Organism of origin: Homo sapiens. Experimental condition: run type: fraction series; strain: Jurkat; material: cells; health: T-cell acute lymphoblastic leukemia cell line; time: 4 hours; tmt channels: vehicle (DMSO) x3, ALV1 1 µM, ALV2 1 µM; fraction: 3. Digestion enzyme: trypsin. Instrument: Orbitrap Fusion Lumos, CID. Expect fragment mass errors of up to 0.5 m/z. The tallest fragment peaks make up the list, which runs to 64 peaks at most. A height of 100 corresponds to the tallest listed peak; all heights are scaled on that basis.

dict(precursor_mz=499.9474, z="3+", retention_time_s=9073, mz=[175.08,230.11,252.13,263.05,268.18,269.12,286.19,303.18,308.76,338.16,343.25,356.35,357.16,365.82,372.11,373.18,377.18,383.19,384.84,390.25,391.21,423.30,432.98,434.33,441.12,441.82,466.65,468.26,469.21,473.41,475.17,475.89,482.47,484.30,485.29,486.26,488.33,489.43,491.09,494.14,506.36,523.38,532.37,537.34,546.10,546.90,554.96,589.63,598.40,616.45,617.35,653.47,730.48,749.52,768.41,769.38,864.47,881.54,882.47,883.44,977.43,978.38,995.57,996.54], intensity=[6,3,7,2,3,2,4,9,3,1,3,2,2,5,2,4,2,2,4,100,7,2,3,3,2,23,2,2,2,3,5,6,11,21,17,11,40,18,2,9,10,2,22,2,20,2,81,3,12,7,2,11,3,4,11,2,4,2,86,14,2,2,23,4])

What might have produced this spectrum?
  (+229.16)-LYFDNLLSQR, probability 99%

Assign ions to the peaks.
y1 (175.08), y2 (303.18), y3 (390.25), y5 (616.45), y5^2+ (308.76), y6 (730.48), y6^2+ (365.82), b1 (343.25), b2 (506.36), b4 (768.41), b5 (882.47), b5^2+ (441.82), b6 (995.57), b7^2+ (554.96), y2-NH3 (286.19), y3-NH3 (373.18), b2-H2O (488.33), b5-H2O (864.47), b7-H2O^2+ (546.10), b8^2+ or y5-H2O (598.40), b3 or b9-H2O^2+ (653.47), p-H2O^3+ (494.14), y3 M+1 (391.21), b2-H2O M+1 (489.43), y5 M+1 (617.35), b4 M+1 (769.38), b5 M+1 (883.44), b6 M+1 (996.54)

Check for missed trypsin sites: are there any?
Missed sites: 0.

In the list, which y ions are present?
y1, y2, y3, y5 and y6.

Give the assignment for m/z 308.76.
m/z 308.76 = y5^2+; the last 5 residues (LLSQR), charge 2+.